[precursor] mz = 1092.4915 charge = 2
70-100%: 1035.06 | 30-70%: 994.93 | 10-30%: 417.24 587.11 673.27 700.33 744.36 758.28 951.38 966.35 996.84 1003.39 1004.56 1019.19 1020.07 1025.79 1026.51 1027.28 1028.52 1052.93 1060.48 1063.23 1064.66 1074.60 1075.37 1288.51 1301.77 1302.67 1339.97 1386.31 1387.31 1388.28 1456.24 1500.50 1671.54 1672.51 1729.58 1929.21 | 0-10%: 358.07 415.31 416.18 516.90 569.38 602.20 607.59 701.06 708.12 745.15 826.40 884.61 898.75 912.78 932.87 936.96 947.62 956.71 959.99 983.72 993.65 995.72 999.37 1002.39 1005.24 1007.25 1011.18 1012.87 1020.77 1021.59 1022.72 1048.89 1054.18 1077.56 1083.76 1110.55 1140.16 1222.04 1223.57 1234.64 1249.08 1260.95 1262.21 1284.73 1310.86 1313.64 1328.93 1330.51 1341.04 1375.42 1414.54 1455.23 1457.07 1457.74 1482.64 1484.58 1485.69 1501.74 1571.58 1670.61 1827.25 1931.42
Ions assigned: 358.07 is b1, 415.31 is b2, 569.38 is b4-H2O, 587.11 is b4, 602.20 is y6, 673.27 is y7, 700.33 is b5, 744.36 is y8, 826.40 is b7-H3PO4, 1002.39 is y10, 1670.61 is b15-H3PO4, 1671.54 is y17-H3PO4, 1672.51 is y17-H3PO4 13C
Suggested sequence: (+229.16)-QGTAIGS(+79.97)EEEEAAGESGPR [probable, 95%]
Mods: a TMT 6/10/11-plex tag on the N-terminus and phosphorylation on S7
Calculated mass: 2182.9582 Da
Error: +4.7 ppm
Bond coverage: 8 of 18
Protein match: G patch domain-containing protein 4 (Gpatch4, Q3TFK5)
Organism: Mus musculus
Neutral mass: 2182.968 Da

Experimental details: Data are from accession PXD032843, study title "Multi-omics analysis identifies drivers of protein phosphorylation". The sample was taken from Mus musculus. Experimental condition: strain: Collaborative Cross strains (mixed in multiplex); material: liver; treatment: fasted 6 hours; extract: Fe-NTA phosphopeptide enrichment; multiplexed samples: male and female mice of 58 Collaborative Cross strains plus pooled reference. Digestion protease: trypsin. Ions fragmented via CID. Expect fragment mass errors of up to 0.5 m/z.